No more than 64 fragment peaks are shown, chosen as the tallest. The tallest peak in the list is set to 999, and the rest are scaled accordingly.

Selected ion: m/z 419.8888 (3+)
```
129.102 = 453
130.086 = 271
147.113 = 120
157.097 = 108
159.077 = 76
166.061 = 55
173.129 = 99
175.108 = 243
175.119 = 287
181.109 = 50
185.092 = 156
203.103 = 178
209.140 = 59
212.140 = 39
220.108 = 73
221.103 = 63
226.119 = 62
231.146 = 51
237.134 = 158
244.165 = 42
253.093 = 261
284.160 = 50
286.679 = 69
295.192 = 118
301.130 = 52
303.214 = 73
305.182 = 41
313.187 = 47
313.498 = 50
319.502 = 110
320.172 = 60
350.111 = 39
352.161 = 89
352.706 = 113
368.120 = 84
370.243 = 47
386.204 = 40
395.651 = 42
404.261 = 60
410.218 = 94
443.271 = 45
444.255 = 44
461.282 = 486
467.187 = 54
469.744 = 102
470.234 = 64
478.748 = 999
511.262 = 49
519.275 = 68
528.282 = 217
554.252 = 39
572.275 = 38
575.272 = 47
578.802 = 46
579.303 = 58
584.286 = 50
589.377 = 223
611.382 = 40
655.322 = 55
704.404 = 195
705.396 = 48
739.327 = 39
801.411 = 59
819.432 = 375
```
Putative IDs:
  TTVHDDKGTKR (confidence 0.99)
Mods: none | Elemental formula: C51H88N18O19 | Mass error: -2.2 ppm | Cleavages seen: 10 of 10 | From protein: 3-ketoacyl-CoA thiolase, peroxisomal (ACAA1, P09110) | Taxon: Homo sapiens | Order taken from the database: none
Ions assigned:
```
129.102 = 453 "?"
130.086 = 271 "?"
147.113 = 120 "?"
157.097 = 108 "?"
159.077 = 76 "int GT"
166.061 = 55 "?"
173.129 = 99 "?"
175.108 = 243 "a2"
175.119 = 287 "y1"
181.109 = 50 "?"
185.092 = 156 "b2-18"
203.103 = 178 "b2"
209.140 = 59 "int VH-28"
212.140 = 39 "?"
220.108 = 73 "?"
221.103 = 63 "?"
226.119 = 62 "?"
231.146 = 51 "y4(2+)"
237.134 = 158 "int VH"
244.165 = 42 "?"
253.093 = 261 "int HD"
284.160 = 50 "b3-18"
286.679 = 69 "y5-17(2+)"
295.192 = 118 "y5(2+)"
301.130 = 52 "?"
303.214 = 73 "y2"
305.182 = 41 "?"
313.187 = 47 "?"
313.498 = 50 "?"
319.502 = 110 "y8(3+)"
320.172 = 60 "?"
350.111 = 39 "?"
352.161 = 89 "int VHD"
352.706 = 113 "y6(2+)"
368.120 = 84 "int HDD"
370.243 = 47 "?"
386.204 = 40 "y10(3+)"
395.651 = 42 "?"
404.261 = 60 "y3"
410.218 = 94 "y7(2+)"
443.271 = 45 "y4-18"
444.255 = 44 "y4-17"
461.282 = 486 "y4"
467.187 = 54 "int VHDD"
469.744 = 102 "y8-18(2+)"
470.234 = 64 "y8-17(2+)"
478.748 = 999 "y8(2+)"
511.262 = 49 "?"
519.275 = 68 "y9-18(2+)"
528.282 = 217 "y9(2+)"
554.252 = 39 "b5"
572.275 = 38 "?"
575.272 = 47 "?"
578.802 = 46 "y10(2+)"
579.303 = 58 "y10(2+) 13C"
584.286 = 50 "?"
589.377 = 223 "y5"
611.382 = 40 "?"
655.322 = 55 "?"
704.404 = 195 "y6"
705.396 = 48 "?"
739.327 = 39 "?"
801.411 = 59 "?"
819.432 = 375 "y7"
```

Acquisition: Sample species: Homo sapiens. Conditions of this sample: clinical group: histologically normal; time: fetal; material: liver; extract: basic reversed-phase peptide fractionation; method: basic reversed-phase fractionation, LTQ Orbitrap Elite; fraction: 20. MS/MS fragmentation: HCD.